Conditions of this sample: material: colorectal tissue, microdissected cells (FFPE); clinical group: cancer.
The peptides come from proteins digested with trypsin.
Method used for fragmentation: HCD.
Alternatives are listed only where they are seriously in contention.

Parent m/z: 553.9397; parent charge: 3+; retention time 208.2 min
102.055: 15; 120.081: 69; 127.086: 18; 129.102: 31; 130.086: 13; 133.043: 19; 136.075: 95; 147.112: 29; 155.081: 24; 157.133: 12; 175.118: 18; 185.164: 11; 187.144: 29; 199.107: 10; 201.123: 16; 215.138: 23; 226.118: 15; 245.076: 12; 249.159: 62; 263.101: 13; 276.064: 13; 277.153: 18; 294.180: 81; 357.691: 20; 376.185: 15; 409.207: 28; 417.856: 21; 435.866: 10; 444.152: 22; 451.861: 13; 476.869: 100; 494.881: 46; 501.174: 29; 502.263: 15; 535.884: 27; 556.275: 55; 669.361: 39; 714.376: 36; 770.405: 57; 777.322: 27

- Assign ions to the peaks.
  * 147.112 = y1
* 294.180 = y2
* 409.207 = y3
* 556.275 = y4
* 669.361 = y5
* 770.405 = y6
* 277.153 = b2
* 502.263 = b5
* 777.322 = b7
* 129.102 = y1-H2O
* 130.086 = y1-NH3
* 249.159 = a2
* 127.086 = int. GP-CO
* 155.081 = int. GP
* 187.144 = int. LT-CO
* 215.138 = int. LT
* 226.118 = int. GPA
* 263.101 = int. FD
* 276.064 = int. C[Carbamidomethyl]D
* 376.185 = int. LFD
* 444.152 = int. PAC[Carbamidomethyl]D
* 120.081 = Imm-F
* 133.043 = Imm-C(cam)
* 136.075 = Imm-Y

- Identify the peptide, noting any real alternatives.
  YLGPAC[Carbamidomethyl]DLTLFDFK
ID confidence: confident, 99%

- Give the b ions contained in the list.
  b2, b5 and b7.

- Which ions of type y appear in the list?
  y1, y2, y3, y4, y5 and y6.

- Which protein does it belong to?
  Methyl-CpG-binding domain protein 1 (MBD1, Q9UIS9), residues 52 to 65.

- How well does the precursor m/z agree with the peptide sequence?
  Calc. m/z 553.9411, error -2.5 ppm.